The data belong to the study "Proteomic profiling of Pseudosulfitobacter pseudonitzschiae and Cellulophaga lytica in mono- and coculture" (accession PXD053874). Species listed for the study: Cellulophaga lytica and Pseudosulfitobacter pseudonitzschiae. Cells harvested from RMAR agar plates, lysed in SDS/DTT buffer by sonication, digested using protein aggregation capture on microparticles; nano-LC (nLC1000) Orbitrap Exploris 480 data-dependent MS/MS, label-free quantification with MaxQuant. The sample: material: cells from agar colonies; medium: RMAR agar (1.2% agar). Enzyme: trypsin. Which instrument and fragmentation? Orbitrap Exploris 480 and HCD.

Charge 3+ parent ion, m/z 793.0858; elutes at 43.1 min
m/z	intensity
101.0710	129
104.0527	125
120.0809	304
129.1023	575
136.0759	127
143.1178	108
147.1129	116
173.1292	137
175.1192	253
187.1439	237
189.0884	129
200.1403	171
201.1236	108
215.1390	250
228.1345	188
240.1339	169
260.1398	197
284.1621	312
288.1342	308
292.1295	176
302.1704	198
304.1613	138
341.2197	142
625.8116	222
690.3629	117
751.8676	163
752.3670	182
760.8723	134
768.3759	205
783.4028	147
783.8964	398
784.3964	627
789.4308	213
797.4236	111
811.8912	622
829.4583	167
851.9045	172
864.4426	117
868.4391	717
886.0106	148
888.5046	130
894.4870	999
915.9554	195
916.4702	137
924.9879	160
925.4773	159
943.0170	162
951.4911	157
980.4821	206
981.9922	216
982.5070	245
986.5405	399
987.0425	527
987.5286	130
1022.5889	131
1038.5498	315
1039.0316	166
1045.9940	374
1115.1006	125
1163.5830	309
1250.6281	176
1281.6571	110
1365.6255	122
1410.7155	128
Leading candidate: TSILNILSGLDSPDSGQVNYRK
Est. probability: 99%
Next best: -
Modifications: none; Chemical formula: C102H169N29O36; Calculated monoisotopic mass: 2376.2285 Da; Error: +3.0 ppm; Share of listed intensity explained: 36%; Bonds covered: 12 of 21; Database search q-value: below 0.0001; Protein's organism: Cellulophaga lytica; Residues the ladder does not order: T1-S2, G9-L10, P13-D14, S15-R21
Interpreted peaks:
imm. Q 101.0710
y1-H2O 129.1023
imm. Y 136.0759
y1 147.1129
b2 189.0884
b3-H2O 284.1621
b3 302.1704
int ILN 341.2197
y11²⁺ 625.8116
y14²⁺ 768.3759
y15²⁺ 811.8912
y16²⁺ 868.4391
y17-H2O²⁺ 915.9554
y17-NH3²⁺ 916.4702
y17²⁺ 924.9879
y8 951.4911
y18²⁺ 981.9922
y19²⁺ 1038.5498
y10 1163.5830
y11 1250.6281
y12 1365.6255